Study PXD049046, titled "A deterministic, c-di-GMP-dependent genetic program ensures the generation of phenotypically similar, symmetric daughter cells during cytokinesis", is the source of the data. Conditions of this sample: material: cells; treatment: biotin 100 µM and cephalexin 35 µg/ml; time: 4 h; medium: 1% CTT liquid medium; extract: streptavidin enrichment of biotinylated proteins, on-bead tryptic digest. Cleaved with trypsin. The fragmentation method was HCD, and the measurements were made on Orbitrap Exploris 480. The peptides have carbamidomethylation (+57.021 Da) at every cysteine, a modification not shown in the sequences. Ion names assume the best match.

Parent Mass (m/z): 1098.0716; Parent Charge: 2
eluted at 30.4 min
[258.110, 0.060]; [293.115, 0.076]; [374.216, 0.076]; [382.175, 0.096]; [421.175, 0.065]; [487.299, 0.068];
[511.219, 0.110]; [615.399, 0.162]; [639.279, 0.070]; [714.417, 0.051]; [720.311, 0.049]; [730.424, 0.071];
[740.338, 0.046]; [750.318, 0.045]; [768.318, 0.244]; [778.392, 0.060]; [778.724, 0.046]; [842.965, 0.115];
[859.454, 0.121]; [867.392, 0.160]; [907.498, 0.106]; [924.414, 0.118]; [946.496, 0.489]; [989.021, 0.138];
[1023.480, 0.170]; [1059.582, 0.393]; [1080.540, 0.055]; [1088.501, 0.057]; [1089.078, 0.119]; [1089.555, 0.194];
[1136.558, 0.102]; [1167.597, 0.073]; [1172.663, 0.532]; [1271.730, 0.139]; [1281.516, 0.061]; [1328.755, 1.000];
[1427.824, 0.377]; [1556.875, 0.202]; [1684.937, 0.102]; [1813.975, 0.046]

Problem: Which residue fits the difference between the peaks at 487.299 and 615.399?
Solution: Difference 128.100, in line with lysine (K) (residue mass 128.095).

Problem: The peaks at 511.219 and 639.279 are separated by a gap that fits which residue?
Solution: Peak-to-peak difference 128.060; matches glutamine (Q), residue mass 128.059.

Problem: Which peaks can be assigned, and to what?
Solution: y3+ +QAR at 374.216; y4+ +L at 487.299; y5+ +K at 615.399; y6+ +D at 730.424; y7+ +E at 859.454; y8+ +S at 946.496; y9+ +I at 1059.582; y10+ +L at 1172.663; y11+ +V at 1271.730; y12+ +G at 1328.755; y13+ +V at 1427.824; y13++ at 714.417; y14+ +E at 1556.875; y15+ +Q at 1684.937; y15++ at 842.965; y16+ +E at 1813.975; y16++ at 907.498; y17++ +Y at 989.021; b3+ +AFY at 382.175; b4+ +E at 511.219; b5+ +Q at 639.279; b6+ +E at 768.318; b7+ +V at 867.392; b8+ +G at 924.414; b9+ +V at 1023.480; b10+ +L at 1136.558; b6-H2O+ at 750.318; prec-H2O++ at 1089.078; prec-NH3++ at 1089.555; internal EQ at 258.110; internal YE at 293.115; internal YEQ at 421.175

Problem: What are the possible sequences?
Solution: AFYEQEVGVLISEDKLQAR, probability 99%

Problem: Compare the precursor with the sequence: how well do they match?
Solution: Error in ppm: +0.8 (calculated m/z 1098.0708).